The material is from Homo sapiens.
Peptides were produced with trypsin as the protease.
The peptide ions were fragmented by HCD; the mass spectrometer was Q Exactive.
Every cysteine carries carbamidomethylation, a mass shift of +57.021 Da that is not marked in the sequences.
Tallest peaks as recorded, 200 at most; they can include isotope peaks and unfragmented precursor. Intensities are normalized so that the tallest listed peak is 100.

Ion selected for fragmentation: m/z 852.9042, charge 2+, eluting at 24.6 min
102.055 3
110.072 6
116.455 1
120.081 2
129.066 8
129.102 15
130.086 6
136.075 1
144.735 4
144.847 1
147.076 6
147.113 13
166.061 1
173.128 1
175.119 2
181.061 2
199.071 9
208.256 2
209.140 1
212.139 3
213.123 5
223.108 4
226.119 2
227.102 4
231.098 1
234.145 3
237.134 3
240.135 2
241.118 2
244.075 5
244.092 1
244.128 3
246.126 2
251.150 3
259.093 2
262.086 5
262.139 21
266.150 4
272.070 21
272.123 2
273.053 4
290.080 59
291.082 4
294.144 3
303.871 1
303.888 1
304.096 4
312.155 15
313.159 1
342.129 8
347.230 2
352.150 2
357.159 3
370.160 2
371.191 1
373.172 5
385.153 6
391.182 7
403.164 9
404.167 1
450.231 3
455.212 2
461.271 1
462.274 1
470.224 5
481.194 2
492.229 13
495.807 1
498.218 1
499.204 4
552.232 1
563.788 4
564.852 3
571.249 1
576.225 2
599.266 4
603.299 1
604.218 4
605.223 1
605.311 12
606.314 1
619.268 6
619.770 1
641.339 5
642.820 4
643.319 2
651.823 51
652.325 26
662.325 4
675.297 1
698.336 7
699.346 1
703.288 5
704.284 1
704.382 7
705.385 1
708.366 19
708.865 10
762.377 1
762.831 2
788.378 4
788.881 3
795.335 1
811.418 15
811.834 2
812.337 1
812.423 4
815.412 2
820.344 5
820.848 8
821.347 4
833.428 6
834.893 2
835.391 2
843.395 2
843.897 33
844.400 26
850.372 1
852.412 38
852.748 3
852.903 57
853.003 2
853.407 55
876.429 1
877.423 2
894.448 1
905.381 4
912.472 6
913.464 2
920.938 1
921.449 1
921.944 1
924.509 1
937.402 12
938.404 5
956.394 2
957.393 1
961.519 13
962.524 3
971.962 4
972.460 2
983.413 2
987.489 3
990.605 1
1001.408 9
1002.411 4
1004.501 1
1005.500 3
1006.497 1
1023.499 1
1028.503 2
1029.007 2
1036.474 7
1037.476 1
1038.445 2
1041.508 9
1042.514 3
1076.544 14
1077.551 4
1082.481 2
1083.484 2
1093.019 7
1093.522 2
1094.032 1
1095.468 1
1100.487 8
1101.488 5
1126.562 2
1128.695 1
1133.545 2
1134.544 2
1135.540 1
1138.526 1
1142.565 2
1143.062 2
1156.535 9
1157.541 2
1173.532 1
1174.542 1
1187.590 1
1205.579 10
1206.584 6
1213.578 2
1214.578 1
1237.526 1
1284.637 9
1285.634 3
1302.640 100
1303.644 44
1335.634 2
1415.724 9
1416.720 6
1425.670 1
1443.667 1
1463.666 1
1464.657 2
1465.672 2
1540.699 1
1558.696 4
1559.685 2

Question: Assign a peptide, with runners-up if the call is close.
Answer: ECLPEDKEVLTEDK, probability 99%

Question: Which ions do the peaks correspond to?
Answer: y1 = 147.113, y2 = 262.139, y3 = 391.182, y4 = 492.229, y5 = 605.311, y6 = 704.382, y7 = 833.428, y8 = 961.519, y9 = 1076.544, y10 = 1205.579, y10++ = 603.299, y11 = 1302.640, y11++ = 651.823, y12 = 1415.724, y12++ = 708.366, y13++ = 788.378, b2 = 290.080, b3 = 403.164, b9 = 1100.487, b10 = 1213.578, b12 = 1443.667, b13 = 1558.696, y1-H2O = 129.102, y1-NH3 = 130.086, y2-H2O = 244.128, y3-H2O = 373.172, y7-H2O = 815.412, y11-H2O = 1284.637, y11-H2O++ = 642.820, b2-H2O = 272.070, b3-H2O = 385.153, b8-H2O = 983.413, b9-H2O = 1082.481, a1 = 102.055, a2 = 262.086, prec-H2O++ = 843.897, prec++ = 852.903, internal PE = 227.102, internal TE = 231.098, internal PED = 342.129, internal LPED = 455.212, internal PEDK = 470.224, internal PEDKE = 599.266, internal PEDKEV = 698.336, b2 isotope = 291.082, b3 isotope = 404.167, y5 isotope = 606.314, y11-H2O++ isotope = 643.319, y11++ isotope = 652.325, internal PEDKEV isotope = 699.346, y6 isotope = 705.385, y12++ isotope = 708.865, y13++ isotope = 788.881, prec-H2O++ isotope = 844.400, prec++ isotope = 853.407, y8 isotope = 962.524, y9 isotope = 1077.551, b9-H2O isotope = 1083.484, b9 isotope = 1101.488, y10 isotope = 1206.584, b10 isotope = 1214.578, y11-H2O isotope = 1285.634, y11 isotope = 1303.644, y12 isotope = 1416.720